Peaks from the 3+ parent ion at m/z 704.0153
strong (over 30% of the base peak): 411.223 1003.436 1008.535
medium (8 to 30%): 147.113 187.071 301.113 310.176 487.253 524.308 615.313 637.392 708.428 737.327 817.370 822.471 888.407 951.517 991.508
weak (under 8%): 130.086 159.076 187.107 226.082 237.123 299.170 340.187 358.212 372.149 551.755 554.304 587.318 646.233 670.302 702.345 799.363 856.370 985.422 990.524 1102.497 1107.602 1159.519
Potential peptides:
1) FPLEGASDADVGENALLTYK: 0.98
Modifications: none | Molecular formula: C94H144N22O33 | Theoretical neutral mass: 2109.0266 Da | Source protein: Protocadherin alpha-10 (PCDHA10, Q9Y5I2) | Protein positions: 151-170 | Neutral mass: 2109.024 Da | Residues whose order the peaks leave open: F1-L3, G5-A6
Marked peaks: [(147.11, "y1"), (310.18, "y2"), (411.22, "y3"), (524.31, "y4"), (637.39, "y5"), (708.43, "y6"), (822.47, "y7"), (951.52, "y8"), (1008.54, "y9"), (1107.60, "y10"), (554.30, "y10²⁺"), (358.21, "b3"), (487.25, "b4"), (615.31, "b6"), (702.35, "b7"), (817.37, "b8"), (888.41, "b9"), (1003.44, "b10"), (1102.50, "b11"), (1159.52, "b12"), (130.09, "y1-NH3"), (990.52, "y9-H2O"), (991.51, "y9-NH3"), (799.36, "b8-H2O"), (985.42, "b10-H2O"), (587.32, "a6"), (159.08, "internal AS"), (187.07, "internal EG"), (299.17, "internal NAL"), (301.11, "internal GEN"), (340.19, "internal PLE"), (372.15, "internal GENA")]

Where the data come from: Organism(s): Homo sapiens. Proteolytic enzyme: trypsin. Which fragmentation method? HCD.